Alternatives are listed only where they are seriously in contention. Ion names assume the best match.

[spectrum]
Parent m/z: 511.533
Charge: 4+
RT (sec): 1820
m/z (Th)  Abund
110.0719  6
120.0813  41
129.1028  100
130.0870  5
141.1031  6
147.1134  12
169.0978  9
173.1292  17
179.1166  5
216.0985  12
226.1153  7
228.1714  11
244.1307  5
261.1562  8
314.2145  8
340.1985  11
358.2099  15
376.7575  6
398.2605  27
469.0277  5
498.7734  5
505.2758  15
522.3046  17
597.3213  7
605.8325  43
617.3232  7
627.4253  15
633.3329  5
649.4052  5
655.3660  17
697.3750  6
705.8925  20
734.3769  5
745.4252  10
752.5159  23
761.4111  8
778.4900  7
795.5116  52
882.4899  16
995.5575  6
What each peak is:
110.0719	immonium H
120.0813	immonium F
129.1028	y_1-H2O
130.0870	y_1-NH3
147.1134	y_1
216.0985	internal SQ
244.1307	y_2-NH3
261.1562	y_2
340.1985	b_4-H2O
358.2099	b_4
505.2758	b_5
597.3213	y_10-NH3^2
605.8325	y_10^2
617.3232	y_5
633.3329	b_6
655.3660	y_11^2
697.3750	y_12-NH3^2
705.8925	y_12^2
734.3769	b_7
745.4252	y_6
761.4111	y_13-NH3^2
882.4899	y_7
995.5575	y_8
Candidates, best first:
  KAASFQTVSQLHKENLNK (confidence 99%)
Modifications: none; Monoisotopic mass: 2042.0909 Da; Cleavages seen: 11 of 17; Stretches of unproven order: K1-S4, S9-Q10, E14-L16

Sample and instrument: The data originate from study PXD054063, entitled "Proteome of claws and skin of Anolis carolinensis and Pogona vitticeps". Organisms in this study: Anolis carolinensis and Pogona vitticeps. The study tests whether genes linked to claws (hair keratin homologs and epidermal differentiation complex genes EDYM1 and EDCCs) are expressed as proteins in lizard claws. Claws or claw-bearing toes and skin of the green anole and bearded dragon were compared by shotgun proteomics. Protease for the digest: trypsin. Instrument and fragmentation method: Orbitrap Exploris 480, HCD.